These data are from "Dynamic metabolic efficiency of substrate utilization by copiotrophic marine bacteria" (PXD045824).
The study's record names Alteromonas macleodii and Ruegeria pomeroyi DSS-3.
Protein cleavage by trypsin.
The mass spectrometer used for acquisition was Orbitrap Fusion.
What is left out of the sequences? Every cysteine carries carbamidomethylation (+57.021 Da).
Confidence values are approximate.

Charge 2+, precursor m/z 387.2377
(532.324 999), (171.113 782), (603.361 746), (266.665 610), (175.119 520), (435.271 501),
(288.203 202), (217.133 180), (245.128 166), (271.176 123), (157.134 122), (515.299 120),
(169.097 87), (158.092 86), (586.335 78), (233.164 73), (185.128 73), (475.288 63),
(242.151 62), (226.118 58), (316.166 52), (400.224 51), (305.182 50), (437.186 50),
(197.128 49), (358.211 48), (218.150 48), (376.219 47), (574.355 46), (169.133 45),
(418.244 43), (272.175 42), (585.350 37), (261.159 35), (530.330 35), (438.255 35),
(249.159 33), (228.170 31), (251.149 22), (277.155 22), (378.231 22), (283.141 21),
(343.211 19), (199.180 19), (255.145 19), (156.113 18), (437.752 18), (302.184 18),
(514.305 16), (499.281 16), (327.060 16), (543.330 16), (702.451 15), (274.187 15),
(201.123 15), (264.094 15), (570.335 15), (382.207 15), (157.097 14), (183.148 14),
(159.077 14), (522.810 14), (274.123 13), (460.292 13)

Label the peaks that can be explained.
175.12,y1
288.20,y2
435.27,y3
532.32,y4
266.67,y4 2+
603.36,y5
302.18,y5 2+
171.11,b2
242.15,b3
158.09,y1-NH3
271.18,y2-NH3
418.24,y3-NH3
515.30,y4-NH3
586.34,y5-NH3
378.23,parent-H2O 2+
157.13,IA-CO internal
169.10,AP internal
185.13,IA internal
217.13,PF-CO internal
233.16,FL-CO internal
245.13,PF internal
261.16,FL internal
316.17,APF internal
358.21,PFL internal

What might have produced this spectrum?
GIAPFLR (99%)